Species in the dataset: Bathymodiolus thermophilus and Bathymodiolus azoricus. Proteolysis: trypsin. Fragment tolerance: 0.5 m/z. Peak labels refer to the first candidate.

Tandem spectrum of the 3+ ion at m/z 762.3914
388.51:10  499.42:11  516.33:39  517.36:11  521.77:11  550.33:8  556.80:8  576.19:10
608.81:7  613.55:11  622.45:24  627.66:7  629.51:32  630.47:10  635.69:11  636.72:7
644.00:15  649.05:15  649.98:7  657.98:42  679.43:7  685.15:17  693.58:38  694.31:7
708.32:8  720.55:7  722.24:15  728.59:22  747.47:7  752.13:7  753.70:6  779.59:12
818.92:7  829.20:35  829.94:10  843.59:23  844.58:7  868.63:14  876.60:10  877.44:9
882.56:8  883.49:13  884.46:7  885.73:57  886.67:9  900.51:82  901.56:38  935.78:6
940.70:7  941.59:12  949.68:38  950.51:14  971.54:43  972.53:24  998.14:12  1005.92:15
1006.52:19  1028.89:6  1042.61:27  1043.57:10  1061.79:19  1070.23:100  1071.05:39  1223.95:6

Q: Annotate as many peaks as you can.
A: y3 +LQK = 388.51 | y4 +Q = 516.33 | y5 +I = 629.51 | y6 +V = 728.59 | y7 +D = 843.59 | y8 +G = 900.51 | y9 +A = 971.54 | y10 +A = 1042.61 | y10^2 = 521.77 | y15^2 = 818.92 | y16^2 +V = 868.63 | b5 = 550.33 | b7 +VA = 720.55 | b8 +Y = 883.49 | b10^2 +DN = 556.80 | b11^2 +M = 622.45 | b12^2 +A = 657.98 | b13^2 +A = 693.58 | b14^2 +G = 722.24 | b15^2 +D = 779.59 | b16^2 +V = 829.20 | b17^2 +I = 885.73 | b18^2 +Q = 949.68 | b19^2 +L = 1005.92 | b20^2 +Q = 1070.23 | y8-18 = 882.56 | b11-18^2 = 613.55 | b17-18^2 = 876.60 | b18-18^2 = 940.70 | y4 isotope = 517.36 | y5 isotope = 630.47 | y7 isotope = 844.58 | b8 isotope = 884.46 | y8 isotope = 901.56 | y9 isotope = 972.53 | y10 isotope = 1043.57

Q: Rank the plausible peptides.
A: {"IAHLDVAYDNMAAGDVIQLQK": "secure"}

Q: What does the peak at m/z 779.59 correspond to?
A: m/z 779.59, ion b15^2, the first 15 residues (IAHLDVAYDNMAAGD), charge 2+.